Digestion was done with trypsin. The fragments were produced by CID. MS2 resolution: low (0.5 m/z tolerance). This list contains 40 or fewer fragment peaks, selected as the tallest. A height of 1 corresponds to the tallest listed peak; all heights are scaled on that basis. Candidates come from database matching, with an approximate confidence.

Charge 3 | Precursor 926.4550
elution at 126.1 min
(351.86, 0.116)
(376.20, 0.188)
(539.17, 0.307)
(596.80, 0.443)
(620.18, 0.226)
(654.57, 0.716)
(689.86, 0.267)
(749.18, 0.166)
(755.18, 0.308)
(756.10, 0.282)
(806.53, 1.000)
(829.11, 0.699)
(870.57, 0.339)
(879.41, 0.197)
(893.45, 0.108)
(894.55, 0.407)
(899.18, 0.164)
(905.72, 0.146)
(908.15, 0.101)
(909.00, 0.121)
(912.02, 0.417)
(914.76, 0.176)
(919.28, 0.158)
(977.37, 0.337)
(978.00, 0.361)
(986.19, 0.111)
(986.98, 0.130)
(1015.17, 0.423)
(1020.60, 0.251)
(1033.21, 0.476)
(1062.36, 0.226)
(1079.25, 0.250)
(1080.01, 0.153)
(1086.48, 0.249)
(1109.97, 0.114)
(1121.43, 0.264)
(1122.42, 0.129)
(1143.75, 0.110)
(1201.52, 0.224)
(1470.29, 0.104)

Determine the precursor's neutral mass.
Applying (m/z − 1.00728) × 3 yields 2776.343 Da.

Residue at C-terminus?
Lysine, written K.

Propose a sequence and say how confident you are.
(tmt)-K(tmt)DEMDDDAMFTTLGEEDK(tmt)
Confidence in the match: 0.99
Close rivals: none

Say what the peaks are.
{"376.20": "y1", "620.18": "y3", "749.18": "y4", "806.53": "y5", "919.28": "y6", "1020.60": "y7", "1121.43": "y8", "908.15": "y14++", "351.86": "b2++", "539.17": "b5++", "596.80": "b6++", "654.57": "b7++", "689.86": "b8++", "755.18": "b9++", "829.11": "b10++", "879.41": "b11++", "986.19": "b13++", "1015.17": "b14++", "1079.25": "b15++", "1143.75": "b16++", "1201.52": "b17++", "870.57": "b11-H2O++", "977.37": "b13-H2O++", "1122.42": "y8 iso1"}